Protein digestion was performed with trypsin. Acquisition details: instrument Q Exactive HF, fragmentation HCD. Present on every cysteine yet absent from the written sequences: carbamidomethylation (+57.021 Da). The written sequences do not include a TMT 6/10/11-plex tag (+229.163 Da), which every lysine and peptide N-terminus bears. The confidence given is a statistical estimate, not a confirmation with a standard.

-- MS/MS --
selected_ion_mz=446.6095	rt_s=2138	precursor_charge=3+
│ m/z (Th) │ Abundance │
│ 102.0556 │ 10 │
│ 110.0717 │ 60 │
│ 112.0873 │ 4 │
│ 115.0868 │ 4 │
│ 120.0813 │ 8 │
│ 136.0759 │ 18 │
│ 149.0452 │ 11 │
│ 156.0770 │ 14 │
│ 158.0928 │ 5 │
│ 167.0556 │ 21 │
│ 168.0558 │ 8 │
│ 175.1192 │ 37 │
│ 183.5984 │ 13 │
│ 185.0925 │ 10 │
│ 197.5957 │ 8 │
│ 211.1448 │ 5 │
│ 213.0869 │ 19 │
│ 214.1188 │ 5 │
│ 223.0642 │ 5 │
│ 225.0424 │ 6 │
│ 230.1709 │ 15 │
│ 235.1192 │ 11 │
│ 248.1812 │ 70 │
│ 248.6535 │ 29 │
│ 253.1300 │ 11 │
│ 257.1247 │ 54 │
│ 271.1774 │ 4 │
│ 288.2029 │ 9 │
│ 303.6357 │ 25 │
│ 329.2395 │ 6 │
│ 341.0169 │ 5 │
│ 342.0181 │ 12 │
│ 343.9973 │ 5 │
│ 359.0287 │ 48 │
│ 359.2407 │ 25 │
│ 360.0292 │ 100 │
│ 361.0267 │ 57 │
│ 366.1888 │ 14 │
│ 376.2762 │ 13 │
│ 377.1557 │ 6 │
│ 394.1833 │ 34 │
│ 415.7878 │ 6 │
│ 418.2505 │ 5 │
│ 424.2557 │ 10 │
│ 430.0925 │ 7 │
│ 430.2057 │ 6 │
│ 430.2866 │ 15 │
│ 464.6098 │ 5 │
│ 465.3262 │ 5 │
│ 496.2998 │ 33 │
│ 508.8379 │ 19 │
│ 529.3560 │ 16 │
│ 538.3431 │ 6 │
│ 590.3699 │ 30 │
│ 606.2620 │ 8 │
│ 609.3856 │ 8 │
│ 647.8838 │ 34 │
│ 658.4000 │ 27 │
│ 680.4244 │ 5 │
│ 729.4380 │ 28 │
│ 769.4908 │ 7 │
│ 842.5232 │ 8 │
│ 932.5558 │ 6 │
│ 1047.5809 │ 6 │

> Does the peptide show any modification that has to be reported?
Nope.

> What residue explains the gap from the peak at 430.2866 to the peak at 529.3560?
Gap 99.0694: valine (V), residue mass 99.0684.

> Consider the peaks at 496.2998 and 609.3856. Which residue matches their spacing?
Subtraction gives 113.0858, which matches the residue mass of leucine or isoleucine (L/I) (113.0841).

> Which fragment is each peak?
175.1192 y1 | 288.2029 y2 | 359.2407 y3 | 496.2998 y4 | 248.6535 y4^2+ | 609.3856 y5 | 680.4244 y6 | 329.2395 b1 | 430.2866 b2 | 529.3560 b3 | 658.4000 b4 | 729.4380 b5 | 842.5232 b6 | 158.0928 y1-NH3 | 271.1774 y2-NH3 | 102.0556 imm. E | 110.0717 imm. H | 112.0873 imm. R-NH3 | 230.1709 tag ion

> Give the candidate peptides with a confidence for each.
VTVEALHALR
Match probability: 0.99

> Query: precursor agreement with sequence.
From the calculated m/z, 446.6083, an error of +2.8 ppm follows.

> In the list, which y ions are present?
y1, y2, y3, y4, y5 and y6.

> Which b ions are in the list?
b1, b2, b3, b4, b5 and b6.